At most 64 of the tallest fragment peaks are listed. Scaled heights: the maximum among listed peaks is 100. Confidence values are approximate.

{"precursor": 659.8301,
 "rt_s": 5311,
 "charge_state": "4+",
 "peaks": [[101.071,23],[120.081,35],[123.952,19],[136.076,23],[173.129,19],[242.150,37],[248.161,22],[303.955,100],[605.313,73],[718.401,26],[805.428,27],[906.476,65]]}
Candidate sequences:
- SQVM(+15.99)DEATALQLQEGLTSIEEVTK 60%
Precursor neutral mass: 2635.291 Da
Explained peaks:
- 101.071: imm(Q)
- 242.150: LQ internal
- 248.161: y2
- 605.313: y5
- 718.401: y6
- 805.428: y7
- 906.476: y8

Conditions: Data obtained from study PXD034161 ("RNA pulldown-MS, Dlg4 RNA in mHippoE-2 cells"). Source species: Mus musculus. The study seeks RNA-binding proteins that prefer m6A-modified RNA, using a biotinylated RNA bait from a known m6A site in the Dlg4 (PSD-95) mRNA 3'-UTR. Lysates of a mouse hippocampal cell line were pulled down with m6A-RNA, unmodified A-RNA or no RNA, and the eluates were compared by proteomics. Sample conditions: strain: mHippoE-2; material: hippocampal cell line lysate; extract: RNA pulldown, streptavidin-agarose, biotin elution. The protease here was trypsin. Source instrument: Q Exactive HF.